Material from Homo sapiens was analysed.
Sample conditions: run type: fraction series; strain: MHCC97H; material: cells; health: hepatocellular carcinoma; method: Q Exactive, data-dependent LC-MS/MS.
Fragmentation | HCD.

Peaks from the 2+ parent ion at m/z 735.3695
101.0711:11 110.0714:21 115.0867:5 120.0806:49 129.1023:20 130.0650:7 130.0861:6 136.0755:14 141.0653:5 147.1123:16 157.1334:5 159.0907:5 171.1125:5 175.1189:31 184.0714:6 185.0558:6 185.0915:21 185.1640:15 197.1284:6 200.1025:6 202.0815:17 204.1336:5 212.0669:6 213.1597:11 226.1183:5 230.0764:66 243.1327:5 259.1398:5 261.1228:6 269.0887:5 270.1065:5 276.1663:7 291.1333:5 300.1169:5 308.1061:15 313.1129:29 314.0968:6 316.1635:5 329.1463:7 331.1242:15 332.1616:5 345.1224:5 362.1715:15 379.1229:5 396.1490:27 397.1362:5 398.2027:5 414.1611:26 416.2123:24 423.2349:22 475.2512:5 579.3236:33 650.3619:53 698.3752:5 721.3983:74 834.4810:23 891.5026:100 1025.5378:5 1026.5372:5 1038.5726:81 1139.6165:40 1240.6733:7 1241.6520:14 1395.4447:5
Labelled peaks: 175.1189 is y1 +R, 276.1663 is y2 +T, 423.2349 is y3 +F, 579.3236 is y5 +GV, 650.3619 is y6 +A, 721.3983 is y7 +A, 834.4810 is y8 +L, 891.5026 is y9 +G, 1038.5726 is y10 +F, 1139.6165 is y11 +T, 1240.6733 is y12 +T, 230.0764 is b2 +ND, 331.1242 is b3 +T, 259.1398 is y2-NH3, 212.0669 is b2-H2O, 313.1129 is b3-H2O, 314.0968 is b3-NH3, 414.1611 is b4-H2O, 202.0815 is a2, 171.1125 is int GL, 200.1025 is int AAG, 120.0806 is imm. F
Proposed peptides:
  NDTTFGLAAGVFTR (high, 99%)
Modified residues: none; Elemental formula: C65H100N18O21; Theoretical neutral mass: 1468.7310 Da; Explained intensity: 65%; Cleavages seen: 11 of 13; Protein: 4-trimethylaminobutyraldehyde dehydrogenase (ALDH9A1, P49189); Species: Homo sapiens; Precursor neutral mass: 1468.724 Da; Stretches of unproven order: N1-D2, G10-V11